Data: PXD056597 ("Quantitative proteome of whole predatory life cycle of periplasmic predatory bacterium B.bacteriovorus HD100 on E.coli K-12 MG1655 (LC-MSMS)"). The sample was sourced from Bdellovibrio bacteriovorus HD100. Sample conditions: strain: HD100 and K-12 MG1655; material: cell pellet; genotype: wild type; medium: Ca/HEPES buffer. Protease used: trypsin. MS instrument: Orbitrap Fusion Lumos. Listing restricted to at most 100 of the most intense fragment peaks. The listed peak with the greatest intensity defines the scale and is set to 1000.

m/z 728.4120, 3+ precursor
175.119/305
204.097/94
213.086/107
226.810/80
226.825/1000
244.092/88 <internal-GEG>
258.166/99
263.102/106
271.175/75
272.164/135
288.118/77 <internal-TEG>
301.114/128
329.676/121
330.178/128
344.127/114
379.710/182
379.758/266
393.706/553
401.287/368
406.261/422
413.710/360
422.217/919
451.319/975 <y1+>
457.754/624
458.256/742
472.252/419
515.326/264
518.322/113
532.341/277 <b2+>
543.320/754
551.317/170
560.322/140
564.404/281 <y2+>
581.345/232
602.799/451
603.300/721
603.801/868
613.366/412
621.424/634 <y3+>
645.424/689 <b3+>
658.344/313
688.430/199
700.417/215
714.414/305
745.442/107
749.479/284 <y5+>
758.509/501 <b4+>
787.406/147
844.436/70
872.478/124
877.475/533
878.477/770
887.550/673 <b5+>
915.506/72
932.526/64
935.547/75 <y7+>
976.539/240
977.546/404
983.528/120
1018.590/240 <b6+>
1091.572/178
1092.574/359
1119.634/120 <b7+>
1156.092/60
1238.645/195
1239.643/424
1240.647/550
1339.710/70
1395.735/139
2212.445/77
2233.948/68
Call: [TMTpro]-VQIIEMTEGEGAGIK[TMTpro] (prob. 99%)
PTMs: a TMTpro tag on the N-terminus and a TMTpro tag on K15; Chemical formula: C83[13C]14H165N19[15N]4O30S; Calculated monoisotopic mass: 2182.2165 Da; Mass error: -1.0 ppm; Share of listed intensity explained: 22%; Source protein: Peptide chain release factor 2 (prfB, Q6MMY2); Residues: 111-125; Residues whose order the peaks leave open: V1-Q2, G9-E10, G11-A12